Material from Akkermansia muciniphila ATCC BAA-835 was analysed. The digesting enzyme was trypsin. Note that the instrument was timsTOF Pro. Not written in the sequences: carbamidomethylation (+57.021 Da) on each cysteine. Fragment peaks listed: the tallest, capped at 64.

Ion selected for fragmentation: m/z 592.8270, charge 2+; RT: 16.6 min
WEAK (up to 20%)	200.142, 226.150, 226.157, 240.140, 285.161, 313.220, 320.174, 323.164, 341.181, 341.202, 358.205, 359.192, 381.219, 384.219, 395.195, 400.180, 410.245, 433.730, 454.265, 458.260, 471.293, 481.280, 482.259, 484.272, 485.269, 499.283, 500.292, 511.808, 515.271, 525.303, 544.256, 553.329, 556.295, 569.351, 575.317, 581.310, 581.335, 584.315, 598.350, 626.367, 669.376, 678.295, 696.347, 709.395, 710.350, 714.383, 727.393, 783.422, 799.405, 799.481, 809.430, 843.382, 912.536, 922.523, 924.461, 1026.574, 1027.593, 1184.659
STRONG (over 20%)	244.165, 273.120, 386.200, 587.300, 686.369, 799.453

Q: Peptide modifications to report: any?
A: No, none to report.

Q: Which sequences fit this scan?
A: {"TGNILVEVDPK": 0.99}

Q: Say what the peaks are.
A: y_7+ at 799.45, y_6+ at 686.37, y_2+ at 244.17, y_5+ at 587.30, b_3+ at 273.12, b_4+ at 386.20, y_8+ at 912.54, a_4+ at 358.21, y_4+ at 458.26, b_6+ at 598.35, b_5-NH3+ at 482.26, a_5+ at 471.29, y_3+ at 359.19, b_8-NH3+ at 809.43, b_5+ at 499.28, precursor-NH3++ at 584.32, y_3-H2O+ at 341.18, b_6-NH3+ at 581.34, b_7-H2O+ at 709.40, b_9-NH3+ at 924.46, b_7+ at 727.39, b_5-H2O+ at 481.28, y_9+ at 1026.57

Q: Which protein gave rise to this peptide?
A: GDP-mannose 4,6-dehydratase (gmd, B2URI9), residues 294 to 304.

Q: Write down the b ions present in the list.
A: b3, b4, b5, b6 and b7.

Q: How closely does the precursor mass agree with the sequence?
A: A theoretical m/z of 592.8297 puts the error at -4.6 ppm.